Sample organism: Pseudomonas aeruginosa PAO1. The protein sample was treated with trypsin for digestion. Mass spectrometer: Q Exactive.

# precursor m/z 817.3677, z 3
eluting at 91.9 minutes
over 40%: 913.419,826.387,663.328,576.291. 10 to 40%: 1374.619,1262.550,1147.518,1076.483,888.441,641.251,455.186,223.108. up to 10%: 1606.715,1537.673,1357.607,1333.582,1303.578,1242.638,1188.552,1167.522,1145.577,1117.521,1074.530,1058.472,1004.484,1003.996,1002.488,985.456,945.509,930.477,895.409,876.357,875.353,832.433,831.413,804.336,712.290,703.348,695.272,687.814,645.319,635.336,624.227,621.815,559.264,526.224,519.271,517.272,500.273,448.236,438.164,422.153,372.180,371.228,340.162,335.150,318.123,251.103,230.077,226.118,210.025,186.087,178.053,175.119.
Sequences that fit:
1) KLEEYPQNDADAYSYSGALC[Carbamidomethyl]R | confident
Modified residues: carbamidomethylation on C20; Theoretical neutral mass: 2449.0856 Da; Mass error: -1.8 ppm; Bonds covered: 16 of 20; From protein: PrkA AAA domain-containing protein (PA0588, Q9I5U9); Observed mass: 2449.081 Da
Peak annotations:
175.119 y1
223.108 internal YS-CO
226.118 internal PQ
230.077 internal ND
251.103 internal YS
318.123 y2-NH3
335.150 y2
340.162 internal PQN
371.228 b3
372.180 b6-NH3++
422.153 internal EEY
448.236 y3
455.186 internal PQND
500.273 b4
519.271 y4
526.224 internal PQNDA
559.264 b9++
576.291 y5
635.336 a5
641.251 internal PQNDAD
645.319 b5-H2O
663.328 b5
687.814 b12++
804.336 b14-NH3++
826.387 y7
888.441 b7
895.409 y8-H2O
913.419 y8
985.456 b8-NH3
1002.488 b8
1058.472 b19++
1076.483 y9
1117.521 b9
1147.518 y10
1188.552 b10
1262.550 y11
1303.578 b11
1333.582 y12
1357.607 b12-NH3
1374.619 b12
1537.673 b13
1606.715 b14-H2O